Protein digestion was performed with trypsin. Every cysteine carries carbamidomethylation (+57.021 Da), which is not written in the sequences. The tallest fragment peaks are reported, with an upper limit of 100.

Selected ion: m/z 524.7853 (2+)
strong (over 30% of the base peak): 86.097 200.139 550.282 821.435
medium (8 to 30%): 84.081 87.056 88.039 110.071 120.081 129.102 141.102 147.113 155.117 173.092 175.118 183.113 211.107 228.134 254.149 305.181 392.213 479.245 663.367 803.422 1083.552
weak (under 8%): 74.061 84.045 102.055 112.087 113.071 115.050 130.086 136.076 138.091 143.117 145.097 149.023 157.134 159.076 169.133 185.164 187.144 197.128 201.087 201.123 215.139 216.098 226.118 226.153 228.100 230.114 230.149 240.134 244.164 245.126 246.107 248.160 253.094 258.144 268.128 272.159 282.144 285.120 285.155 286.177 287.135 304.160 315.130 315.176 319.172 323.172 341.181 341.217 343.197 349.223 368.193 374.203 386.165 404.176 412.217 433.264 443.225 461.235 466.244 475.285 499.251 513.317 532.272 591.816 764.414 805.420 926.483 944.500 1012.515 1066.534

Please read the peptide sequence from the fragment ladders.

Precursor m/z = 524.7853, charge = 2+, neutral mass = 1047.556 Da.

y series, read from the C-terminus, starting from water plus a proton (19.018):
y1 147.113: +128.095 = K
y2 248.160: +101.047 = T
y3 305.181: +57.021 = G
y4 392.213: +87.032 = S
y5 479.245: +87.032 = S
y6 550.282: +71.037 = A
y7 663.367: +113.085 = L/I
y8 764.414: +101.047 = T
y9 821.435: +57.021 = G
Difference between MH+ and the last y ion: 227.13 = a gap (could be A + R, or L/I + N, or Q + V, in either order)

Reading the b ions from the N-terminus, with a proton (1.007) as the start:
b2 228.134: +227.127 = a gap (could be A + R, or L/I + N, or Q + V, in either order)
b3 285.155: +57.021 = G

So far the sequence reads {227.127}GTLASSGTK, with masses in place of the unread parts. Mass does not tell L from I, so L stands for either.

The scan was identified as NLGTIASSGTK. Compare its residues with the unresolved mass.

227.127: NL, 227.127 by calculation
Its calculated mass is 1047.556 Da, and the precursor gives 1047.556.

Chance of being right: 99%
Fragment ions: 147.113 -> y1 | 248.160 -> y2 | 305.181 -> y3 | 392.213 -> y4 | 479.245 -> y5 | 550.282 -> y6 | 663.367 -> y7 | 764.414 -> y8 | 821.435 -> y9 | 228.134 -> b2 | 285.155 -> b3 | 129.102 -> y1-H2O | 130.086 -> y1-NH3 | 230.149 -> y2-H2O | 374.203 -> y4-H2O | 461.235 -> y5-H2O | 532.272 -> y6-H2O | 803.422 -> y9-H2O | 211.107 -> b2-NH3 | 268.128 -> b3-NH3 | 368.193 -> b4-H2O | 87.056 -> a1 | 200.139 -> a2 | 159.076 -> int GT | 187.144 -> int TI-CO | 197.128 -> int TI-H2O | 215.139 -> int TI | 246.107 -> int ASS | 254.149 -> int LGT-H2O | 272.159 -> int LGT | 286.177 -> int TIA | 343.197 -> int GTIA | 74.061 -> immonium T | 84.081 -> immonium K-NH3 | 86.097 -> immonium L/I